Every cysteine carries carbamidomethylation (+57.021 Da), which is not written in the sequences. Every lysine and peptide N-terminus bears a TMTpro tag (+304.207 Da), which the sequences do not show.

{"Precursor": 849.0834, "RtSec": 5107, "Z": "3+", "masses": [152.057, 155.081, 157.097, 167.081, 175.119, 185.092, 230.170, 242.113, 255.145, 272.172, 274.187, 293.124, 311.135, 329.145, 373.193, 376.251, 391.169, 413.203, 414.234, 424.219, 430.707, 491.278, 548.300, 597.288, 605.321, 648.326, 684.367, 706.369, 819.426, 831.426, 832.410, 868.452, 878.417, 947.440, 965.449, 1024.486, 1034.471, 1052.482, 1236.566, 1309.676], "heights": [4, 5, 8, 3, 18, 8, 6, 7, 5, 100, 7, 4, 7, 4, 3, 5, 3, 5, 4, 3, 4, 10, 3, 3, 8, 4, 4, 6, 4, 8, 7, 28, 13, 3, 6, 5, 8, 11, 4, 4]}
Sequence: ADGGTGDSSPSPGSSLPSPLSDPR
P(correct): 0.99
Mods: only the fixed ones | Chemical formula: C99[13C]7H170N28[15N]2O42 | Explained intensity: 81% | Cleavages seen: 13 of 23 | From protein: Protein bicaudal D homolog 2 (BICD2, Q8TD16) | Organism: Homo sapiens | Residues the ladder does not order: G6-D7, P10-S11, P12-L16, P17-S18, P19-D22
Identified fragments: y1 (175.12); y2 (272.17); y6 (684.37); y8 (868.45); y13 (1309.68); b1 (376.25); b2 (491.28); b3 (548.30); b4 (605.32); b5 (706.37); b7 (878.42); b8 (965.45); b9 (1052.48); b11 (1236.57); y2-NH3 (255.15); b8-H2O (947.44); b9-H2O (1034.47); a9 (1024.49); internal-PG (155.08); internal-SP-CO (157.10); internal-SP-H2O (167.08); internal-SP (185.09); internal-SPG (242.11); internal-SPGS (329.15); internal-PLSD (413.20); internal-PSPLSD (597.29)

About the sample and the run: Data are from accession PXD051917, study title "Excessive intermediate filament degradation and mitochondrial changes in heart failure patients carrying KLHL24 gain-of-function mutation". The specimen is from Homo sapiens. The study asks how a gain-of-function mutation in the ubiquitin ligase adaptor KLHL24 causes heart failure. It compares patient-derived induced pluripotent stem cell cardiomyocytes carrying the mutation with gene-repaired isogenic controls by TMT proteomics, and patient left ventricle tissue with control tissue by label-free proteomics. Protein cleavage by trypsin. Note that the data were acquired on Orbitrap Exploris 480 with HCD fragmentation.